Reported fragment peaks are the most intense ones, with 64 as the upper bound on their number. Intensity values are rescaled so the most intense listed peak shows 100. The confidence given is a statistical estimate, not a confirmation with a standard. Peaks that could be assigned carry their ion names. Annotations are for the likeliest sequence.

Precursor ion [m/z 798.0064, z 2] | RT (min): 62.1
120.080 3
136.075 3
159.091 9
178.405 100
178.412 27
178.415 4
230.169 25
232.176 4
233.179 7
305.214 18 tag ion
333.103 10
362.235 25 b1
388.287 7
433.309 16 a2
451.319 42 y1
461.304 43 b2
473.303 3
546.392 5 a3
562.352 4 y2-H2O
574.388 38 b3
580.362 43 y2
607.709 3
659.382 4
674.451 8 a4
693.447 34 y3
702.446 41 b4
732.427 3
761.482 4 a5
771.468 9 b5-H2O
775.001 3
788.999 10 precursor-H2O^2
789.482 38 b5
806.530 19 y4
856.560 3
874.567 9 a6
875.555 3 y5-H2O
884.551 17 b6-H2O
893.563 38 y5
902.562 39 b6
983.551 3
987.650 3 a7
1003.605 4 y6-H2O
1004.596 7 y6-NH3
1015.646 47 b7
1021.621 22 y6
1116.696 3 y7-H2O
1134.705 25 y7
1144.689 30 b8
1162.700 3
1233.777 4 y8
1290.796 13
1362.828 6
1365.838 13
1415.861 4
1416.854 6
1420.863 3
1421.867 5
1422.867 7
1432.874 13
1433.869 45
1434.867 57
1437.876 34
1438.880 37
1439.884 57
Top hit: [TMTpro]-GVLQSLIEK[TMTpro]
How sure: very strong
Modifications: a TMTpro tag on the N-terminus and a TMTpro tag on K9
Molecular formula: C60[13C]14H129N13[15N]4O20
Precursor mass error: +2.0 ppm
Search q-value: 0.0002
Protein match: Protein strawberry notch homolog 1 (SBNO1, A3KN83)
Position in protein: 659-667
Species: Homo sapiens
Neutral mass: 1593.998 Da

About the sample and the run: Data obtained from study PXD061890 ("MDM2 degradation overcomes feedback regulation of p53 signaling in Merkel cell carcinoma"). Organism: Homo sapiens. Proteins were proteolysed with trypsin. Mass spectrometer: Orbitrap Fusion Lumos. Fragmentation method: HCD.